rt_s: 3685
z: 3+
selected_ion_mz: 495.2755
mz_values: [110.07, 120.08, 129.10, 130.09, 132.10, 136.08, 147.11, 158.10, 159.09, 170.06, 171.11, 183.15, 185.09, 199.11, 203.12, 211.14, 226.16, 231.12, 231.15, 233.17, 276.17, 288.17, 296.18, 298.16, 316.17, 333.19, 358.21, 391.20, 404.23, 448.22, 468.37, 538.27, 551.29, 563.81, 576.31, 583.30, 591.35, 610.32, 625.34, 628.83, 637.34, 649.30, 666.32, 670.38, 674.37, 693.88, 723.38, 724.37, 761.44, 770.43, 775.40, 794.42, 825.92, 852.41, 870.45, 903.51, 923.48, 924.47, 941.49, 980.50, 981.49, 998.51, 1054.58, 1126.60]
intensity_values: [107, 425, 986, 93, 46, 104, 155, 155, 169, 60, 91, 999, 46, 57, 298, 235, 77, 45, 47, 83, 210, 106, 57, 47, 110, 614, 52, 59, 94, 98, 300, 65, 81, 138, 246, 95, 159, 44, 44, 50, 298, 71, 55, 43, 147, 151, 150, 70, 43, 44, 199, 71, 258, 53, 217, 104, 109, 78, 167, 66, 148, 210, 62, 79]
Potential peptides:
  PLLGMNPFQKNPK - 95%
Mods: none
Chemical formula: C68H110N18O17S
Cleavages seen: 7 of 12
From protein: E1A-binding protein p400 (EP400, Q96L91)
Protein positions: 2481-2493
Protein's organism: Homo sapiens
Labelled peaks: y1 147.11, y3 358.21, y6 761.44, y11^2 637.34, y12^2 693.88, b2 211.14, b7 723.38, b8 870.45, b9 998.51, b10 1126.60, b10^2 563.81, y1-H2O 129.10, y1-NH3 130.09, y2-H2O 226.16, y11-NH3^2 628.83, b9-H2O 980.50, b9-NH3 981.49, a2 183.15, internal FQK 404.23, imm. F 120.08

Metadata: Organisms in this study: Escherichia coli and Homo sapiens. Sample conditions: strain: A549; material: cells. No protease was used to prepare these peptides. The instrument in this experiment was Orbitrap Exploris 480; ions were fragmented by HCD.